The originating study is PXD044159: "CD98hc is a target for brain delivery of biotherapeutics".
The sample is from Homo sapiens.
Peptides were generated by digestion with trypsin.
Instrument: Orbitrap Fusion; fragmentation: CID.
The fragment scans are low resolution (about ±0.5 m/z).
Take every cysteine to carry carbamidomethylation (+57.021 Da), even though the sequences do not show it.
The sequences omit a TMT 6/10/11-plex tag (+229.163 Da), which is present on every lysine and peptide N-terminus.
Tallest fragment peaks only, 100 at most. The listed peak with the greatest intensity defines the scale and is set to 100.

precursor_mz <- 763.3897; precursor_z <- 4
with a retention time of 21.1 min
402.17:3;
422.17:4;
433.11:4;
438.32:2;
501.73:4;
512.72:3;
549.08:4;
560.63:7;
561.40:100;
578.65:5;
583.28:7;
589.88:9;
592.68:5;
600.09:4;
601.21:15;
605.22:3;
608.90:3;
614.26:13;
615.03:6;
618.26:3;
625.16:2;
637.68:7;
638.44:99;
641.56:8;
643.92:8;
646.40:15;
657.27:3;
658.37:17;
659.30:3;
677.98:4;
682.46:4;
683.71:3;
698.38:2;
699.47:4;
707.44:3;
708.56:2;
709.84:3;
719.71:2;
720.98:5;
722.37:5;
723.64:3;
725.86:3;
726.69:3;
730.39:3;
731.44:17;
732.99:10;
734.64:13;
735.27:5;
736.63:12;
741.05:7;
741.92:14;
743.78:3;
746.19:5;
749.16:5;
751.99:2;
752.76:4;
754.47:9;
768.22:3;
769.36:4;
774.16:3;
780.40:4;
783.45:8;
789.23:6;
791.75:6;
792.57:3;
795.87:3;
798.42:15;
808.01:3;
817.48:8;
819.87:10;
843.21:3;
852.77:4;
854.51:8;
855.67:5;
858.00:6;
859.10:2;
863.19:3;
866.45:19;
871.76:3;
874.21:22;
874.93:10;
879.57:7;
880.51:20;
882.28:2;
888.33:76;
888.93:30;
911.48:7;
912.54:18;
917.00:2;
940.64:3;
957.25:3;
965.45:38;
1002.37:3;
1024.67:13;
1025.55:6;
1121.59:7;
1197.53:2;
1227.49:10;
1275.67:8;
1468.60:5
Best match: GDRGENGSPGAP[Oxidation]GAP[Oxidation]GHPGPP[Oxidation]GPVGPAGK [moderate, 70%]
Precursor neutral mass: 3049.530 Da
Peak identities: 561.40 y10^2, 638.44 y12^2, 888.33 b17^2, 965.45 b19^2, 912.54 y18^2, 658.37 y5, 798.42 b24^3, 601.21 y4, 614.26 b11^2, 1024.67 y9, 1227.49 b11, 732.99 b22^3, 819.87 b16^2, 589.88 y11^2, 817.48 b25^3, 854.51 y7, 1275.67 y12, 1121.59 y10, 911.48 y8, 1025.55 y9+i, 1468.60 b14, 855.67 y7+i, 433.11 y2, 1002.37 b8, 659.30 y5+i, 402.17 b2